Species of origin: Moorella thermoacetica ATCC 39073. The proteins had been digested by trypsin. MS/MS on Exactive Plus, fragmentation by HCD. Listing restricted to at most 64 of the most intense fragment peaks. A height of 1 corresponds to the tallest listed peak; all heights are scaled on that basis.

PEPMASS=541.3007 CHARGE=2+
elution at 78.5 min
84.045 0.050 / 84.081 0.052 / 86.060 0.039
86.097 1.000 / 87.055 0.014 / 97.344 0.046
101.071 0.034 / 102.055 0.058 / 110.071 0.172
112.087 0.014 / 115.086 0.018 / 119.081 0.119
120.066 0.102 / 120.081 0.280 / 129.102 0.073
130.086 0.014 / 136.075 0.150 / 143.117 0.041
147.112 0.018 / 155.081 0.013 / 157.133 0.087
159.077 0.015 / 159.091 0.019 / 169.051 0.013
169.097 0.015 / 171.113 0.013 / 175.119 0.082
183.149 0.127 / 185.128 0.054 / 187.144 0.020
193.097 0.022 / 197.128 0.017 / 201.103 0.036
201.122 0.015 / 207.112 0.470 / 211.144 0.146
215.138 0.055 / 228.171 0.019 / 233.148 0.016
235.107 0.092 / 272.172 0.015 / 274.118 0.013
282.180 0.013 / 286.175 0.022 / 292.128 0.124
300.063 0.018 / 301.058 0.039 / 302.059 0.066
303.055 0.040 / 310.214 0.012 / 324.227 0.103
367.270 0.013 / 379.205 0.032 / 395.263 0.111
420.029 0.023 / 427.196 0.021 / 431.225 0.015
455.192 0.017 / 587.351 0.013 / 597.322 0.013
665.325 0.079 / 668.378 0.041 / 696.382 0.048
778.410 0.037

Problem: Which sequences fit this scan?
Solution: SFGYPIIALT
Certainty: almost certain, 99%
Competing matches: -

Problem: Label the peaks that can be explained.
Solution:
86.097  imm L/I
102.055  y1-H2O
120.066  y1
120.081  imm F
136.075  imm Y
157.133  int IA-CO
183.149  int PI-CO
185.128  int IA
207.112  a2
211.144  int PI
215.138  y2-H2O
233.148  y2
235.107  b2
274.118  b3-H2O
286.175  y3-H2O
292.128  b3
324.227  int PII
395.263  int PIIA
427.196  a4
431.225  int GYPI
455.192  b4
665.325  b6
778.410  b7

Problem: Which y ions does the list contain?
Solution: y1 and y2.